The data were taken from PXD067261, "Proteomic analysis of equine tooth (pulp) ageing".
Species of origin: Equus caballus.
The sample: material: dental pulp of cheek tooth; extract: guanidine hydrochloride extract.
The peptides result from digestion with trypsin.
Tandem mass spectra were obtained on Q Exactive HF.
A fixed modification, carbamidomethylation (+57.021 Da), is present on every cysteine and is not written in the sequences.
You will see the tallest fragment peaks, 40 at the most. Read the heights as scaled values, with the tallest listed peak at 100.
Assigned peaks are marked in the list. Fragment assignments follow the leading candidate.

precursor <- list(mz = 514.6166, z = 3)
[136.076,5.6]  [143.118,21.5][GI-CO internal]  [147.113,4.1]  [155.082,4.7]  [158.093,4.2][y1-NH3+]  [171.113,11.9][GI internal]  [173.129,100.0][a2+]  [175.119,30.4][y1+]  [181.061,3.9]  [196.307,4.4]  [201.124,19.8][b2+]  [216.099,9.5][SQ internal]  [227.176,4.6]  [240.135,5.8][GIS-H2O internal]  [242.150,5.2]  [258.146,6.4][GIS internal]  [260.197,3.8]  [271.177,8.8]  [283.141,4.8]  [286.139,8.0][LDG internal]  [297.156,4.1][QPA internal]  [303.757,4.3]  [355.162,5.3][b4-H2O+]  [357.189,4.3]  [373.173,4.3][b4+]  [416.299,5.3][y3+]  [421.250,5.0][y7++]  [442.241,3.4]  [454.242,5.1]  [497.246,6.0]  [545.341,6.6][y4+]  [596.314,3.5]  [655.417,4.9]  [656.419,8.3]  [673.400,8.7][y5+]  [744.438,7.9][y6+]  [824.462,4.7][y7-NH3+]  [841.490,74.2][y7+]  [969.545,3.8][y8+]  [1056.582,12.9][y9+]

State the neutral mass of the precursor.
In daltons, 1540.828, from (m/z − 1.00728) × 3.

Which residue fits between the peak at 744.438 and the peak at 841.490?
The observed gap, 97.052, agrees with the residue mass of proline (P), 97.053.

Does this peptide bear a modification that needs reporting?
No reportable modification.

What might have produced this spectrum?
1. SLDGISQPAQELKR | 99%

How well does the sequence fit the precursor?
Using the theoretical m/z of 514.6142, one obtains an error of +4.6 ppm.

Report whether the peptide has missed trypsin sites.
Yes, 1: after K13.

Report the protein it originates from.
Collagen alpha-3(VI) chain (COL6A3, A0A5F5PTP6), residues 667 to 680.

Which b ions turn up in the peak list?
b2 and b4.